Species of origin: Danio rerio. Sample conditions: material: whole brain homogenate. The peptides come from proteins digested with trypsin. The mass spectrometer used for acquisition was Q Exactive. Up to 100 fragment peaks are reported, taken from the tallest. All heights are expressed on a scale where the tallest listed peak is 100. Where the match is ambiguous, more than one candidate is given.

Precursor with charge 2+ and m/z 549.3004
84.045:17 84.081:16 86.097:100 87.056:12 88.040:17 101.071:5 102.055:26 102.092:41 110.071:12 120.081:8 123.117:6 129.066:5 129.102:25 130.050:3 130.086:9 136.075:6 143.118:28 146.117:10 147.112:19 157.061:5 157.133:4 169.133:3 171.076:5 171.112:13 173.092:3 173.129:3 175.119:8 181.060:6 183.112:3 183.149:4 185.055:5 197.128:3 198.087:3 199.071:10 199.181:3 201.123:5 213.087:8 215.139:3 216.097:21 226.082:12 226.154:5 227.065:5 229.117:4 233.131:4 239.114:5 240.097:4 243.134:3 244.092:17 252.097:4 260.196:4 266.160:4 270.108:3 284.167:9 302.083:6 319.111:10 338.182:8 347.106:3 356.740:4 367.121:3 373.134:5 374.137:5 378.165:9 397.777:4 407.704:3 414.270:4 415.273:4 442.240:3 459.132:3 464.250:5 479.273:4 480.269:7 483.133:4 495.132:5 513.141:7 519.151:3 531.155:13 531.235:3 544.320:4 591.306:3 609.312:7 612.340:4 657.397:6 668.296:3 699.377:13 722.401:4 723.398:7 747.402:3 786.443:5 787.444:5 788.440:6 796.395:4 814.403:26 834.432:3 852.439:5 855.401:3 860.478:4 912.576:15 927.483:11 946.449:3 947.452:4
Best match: GLIDSSQLHK
Reliability: 0.99
Mods: none
Calculated mass: 1096.5877 Da
Precursor mass error: -1.3 ppm
Intensity explained: 40%
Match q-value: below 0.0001
Protein: Envoplakin (evplb, A0AC58J0P1)
Organism: Danio rerio
Ion assignments:
| m/z | ion |
|---|---|
| 86.097 | imm. L/I |
| 143.118 | a(2) |
| 814.403 | y(7) |
| 129.102 | y(1)-H2O |
| 147.112 | y(1) |
| 88.040 | imm. D |
| 84.045 | imm. Q-NH3 |
| 84.081 | imm. K-NH3 |
| 171.112 | b(2) |
| 699.377 | y(6) |
| 110.071 | imm. H |
| 927.483 | y(8) |
| 130.086 | y(1)-NH3 |
| 284.167 | y(2) |
| 101.071 | imm. Q |
| 464.250 | y(8) 2+ |
| 266.160 | y(2)-H2O |
| 612.340 | y(5) |
| 796.395 | y(7)-H2O |
| 407.704 | y(7) 2+ |